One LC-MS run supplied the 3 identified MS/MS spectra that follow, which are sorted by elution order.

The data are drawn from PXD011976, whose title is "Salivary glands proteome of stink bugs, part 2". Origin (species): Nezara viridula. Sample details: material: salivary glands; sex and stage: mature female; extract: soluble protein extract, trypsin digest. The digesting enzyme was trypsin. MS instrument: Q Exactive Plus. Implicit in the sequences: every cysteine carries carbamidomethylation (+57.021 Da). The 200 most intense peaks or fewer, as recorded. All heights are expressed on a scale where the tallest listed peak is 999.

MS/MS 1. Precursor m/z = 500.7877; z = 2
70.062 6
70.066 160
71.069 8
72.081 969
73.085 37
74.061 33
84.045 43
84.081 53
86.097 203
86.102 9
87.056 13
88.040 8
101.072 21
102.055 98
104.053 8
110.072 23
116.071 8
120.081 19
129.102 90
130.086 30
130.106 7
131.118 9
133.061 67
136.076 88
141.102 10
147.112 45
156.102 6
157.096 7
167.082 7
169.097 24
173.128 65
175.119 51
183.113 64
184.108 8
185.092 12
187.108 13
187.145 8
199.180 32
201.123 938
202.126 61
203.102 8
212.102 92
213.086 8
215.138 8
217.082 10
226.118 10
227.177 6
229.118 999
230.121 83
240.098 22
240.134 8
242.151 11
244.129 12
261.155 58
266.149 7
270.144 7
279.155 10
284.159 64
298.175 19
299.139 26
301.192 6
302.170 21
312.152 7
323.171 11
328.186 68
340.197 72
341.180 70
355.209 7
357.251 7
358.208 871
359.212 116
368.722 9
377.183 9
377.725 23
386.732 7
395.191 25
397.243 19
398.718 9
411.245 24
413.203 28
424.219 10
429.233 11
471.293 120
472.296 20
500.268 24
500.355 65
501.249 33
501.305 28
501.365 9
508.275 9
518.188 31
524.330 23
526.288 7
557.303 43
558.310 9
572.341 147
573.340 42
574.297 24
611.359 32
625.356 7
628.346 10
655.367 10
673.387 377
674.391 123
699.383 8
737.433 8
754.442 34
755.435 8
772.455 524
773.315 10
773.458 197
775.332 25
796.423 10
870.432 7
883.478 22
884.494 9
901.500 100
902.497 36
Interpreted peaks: 147.112 y1, 261.155 y2, 358.208 y3, 471.293 y4, 572.341 y5, 673.387 y6, 772.455 y7, 386.732 y7(2+), 901.500 y8, 229.118 b2, 328.186 b3, 429.233 b4, 129.102 y1-H2O, 130.086 y1-NH3, 244.129 y2-NH3, 340.197 y3-H2O, 341.180 y3-NH3, 754.442 y7-H2O, 755.435 y7-NH3, 377.725 y7-H2O(2+), 625.356 b6-H2O, 201.123 a2, 184.108 internal-PN-CO, 185.092 internal-TT-H2O, 187.145 internal-TL-CO, 203.102 internal-TT, 212.102 internal-PN, 215.138 internal-TL, 284.159 internal-VTT-H2O, 302.170 internal-VTT, 70.066 imm(P), 72.081 imm(V), 74.061 imm(T), 84.045 imm(E-H2O), 84.081 imm(K-NH3), 86.097 imm(L/I), 87.056 imm(N), 102.055 imm(E), 71.069 imm(P) isotope, 73.085 imm(V) isotope, 130.106 y1-H2O isotope, 202.126 a2 isotope, 230.121 b2 isotope, 359.212 y3 isotope, 472.296 y4 isotope, 573.340 y5 isotope, 674.391 y6 isotope, 773.458 y7 isotope, 902.497 y8 isotope
Proposed peptide: VEVTTLPNK [99%]
Precursor mass error: +0.8 ppm | Intensity explained: 84% | Order taken from the database: none

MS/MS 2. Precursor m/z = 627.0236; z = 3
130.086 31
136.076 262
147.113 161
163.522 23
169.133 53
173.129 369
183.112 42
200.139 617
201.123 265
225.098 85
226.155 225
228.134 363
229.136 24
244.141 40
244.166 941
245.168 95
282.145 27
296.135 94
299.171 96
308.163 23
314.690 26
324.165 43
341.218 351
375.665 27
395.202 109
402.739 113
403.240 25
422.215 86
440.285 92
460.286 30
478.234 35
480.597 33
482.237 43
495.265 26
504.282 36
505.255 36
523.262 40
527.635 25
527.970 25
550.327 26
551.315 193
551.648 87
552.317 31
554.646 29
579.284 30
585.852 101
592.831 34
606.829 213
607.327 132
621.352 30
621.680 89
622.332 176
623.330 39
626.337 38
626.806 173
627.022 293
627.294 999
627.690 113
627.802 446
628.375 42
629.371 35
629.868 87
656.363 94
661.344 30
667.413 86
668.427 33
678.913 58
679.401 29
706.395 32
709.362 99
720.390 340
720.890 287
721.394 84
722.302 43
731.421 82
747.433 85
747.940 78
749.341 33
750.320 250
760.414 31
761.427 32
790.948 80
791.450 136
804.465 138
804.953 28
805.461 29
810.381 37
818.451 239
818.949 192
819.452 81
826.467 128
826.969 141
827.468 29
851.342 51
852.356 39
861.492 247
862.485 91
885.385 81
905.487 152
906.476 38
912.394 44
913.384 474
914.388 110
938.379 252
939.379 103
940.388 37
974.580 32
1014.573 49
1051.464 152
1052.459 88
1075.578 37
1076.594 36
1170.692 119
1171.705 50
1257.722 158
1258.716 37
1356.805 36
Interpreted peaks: 147.113 y1, 244.166 y2, 440.285 y4, 667.413 y6, 804.465 y7, 402.739 y7(2+), 861.492 y8, 974.580 y9, 1170.692 y11, 585.852 y11(2+), 1257.722 y12, 1356.805 y13, 747.433 y14(2+), 790.948 y15(2+), 527.635 y15(3+), 826.467 y16(2+), 228.134 b2, 299.171 b3, 523.262 b5, 622.332 b6, 709.362 b7, 905.487 b9, 1075.578 b11, 606.829 b12(2+), 656.363 b13(2+), 720.390 b14(2+), 818.451 b16(2+), 130.086 y1-NH3, 226.155 y2-H2O, 551.315 y5-NH3, 282.145 b3-NH3, 505.255 b5-H2O, 395.202 b8-NH3(2+), 760.414 b15-NH3(2+), 200.139 a2, 495.265 a5, 621.352 precursor-NH3(3+), 627.022 precursor(3+), 225.098 internal-SH, 296.135 internal-ASH, 324.165 internal-SHV, 422.215 internal-GHVQ, 229.136 b2 isotope, 245.168 y2 isotope, 403.240 y7(2+) isotope, 527.970 y15(3+) isotope, 552.317 y5-NH3 isotope, 607.327 b12(2+) isotope, 720.890 b14(2+) isotope, 721.394 b14(2+) 2nd isotope, 747.940 y14(2+) isotope, 791.450 y15(2+) isotope, 805.461 y7 isotope, 818.949 b16(2+) isotope, 819.452 b16(2+) 2nd isotope, 826.969 y16(2+) isotope, 827.468 y16(2+) 2nd isotope, 1171.705 y11 isotope, 1258.716 y12 isotope
Proposed peptide: NIASHVSPVIGHVQPVPK [99%]
Precursor mass error: +0.7 ppm | Intensity explained: 56% | Order taken from the database: N1-I2, P8-V9, P15-V16

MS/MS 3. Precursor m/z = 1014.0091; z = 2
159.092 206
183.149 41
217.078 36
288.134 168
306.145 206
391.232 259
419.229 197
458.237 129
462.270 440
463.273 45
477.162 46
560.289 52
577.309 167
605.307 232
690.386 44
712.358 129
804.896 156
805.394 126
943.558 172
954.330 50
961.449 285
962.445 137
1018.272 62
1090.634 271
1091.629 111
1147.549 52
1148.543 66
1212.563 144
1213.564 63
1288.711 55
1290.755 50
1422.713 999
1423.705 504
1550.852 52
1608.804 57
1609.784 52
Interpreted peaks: 462.270 y4, 690.386 y6, 1212.563 y10, 1422.713 y12, 1608.804 y13, 804.896 y13(2+), 306.145 b3, 419.229 b4, 605.307 b5, 288.134 b3-H2O, 391.232 a4, 577.309 a5, 458.237 internal-TGLW, 159.092 imm(W), 463.273 y4 isotope, 805.394 y13(2+) isotope, 1213.564 y10 isotope, 1423.705 y12 isotope
Proposed peptide: FTGLWPICNTFLDPAFK [90%]
Precursor mass error: +0.7 ppm | Intensity explained: 71% | Order taken from the database: F1-G3, P6-I7, C8-F11, L12-D13, P14-K17
Further peaks fit a co-eluting peptide: MESEMETVFPILLCSLK (2+, m/z 1014.00): 477.162 b4, 943.558 y8, 1090.634 y9, 1290.755 y11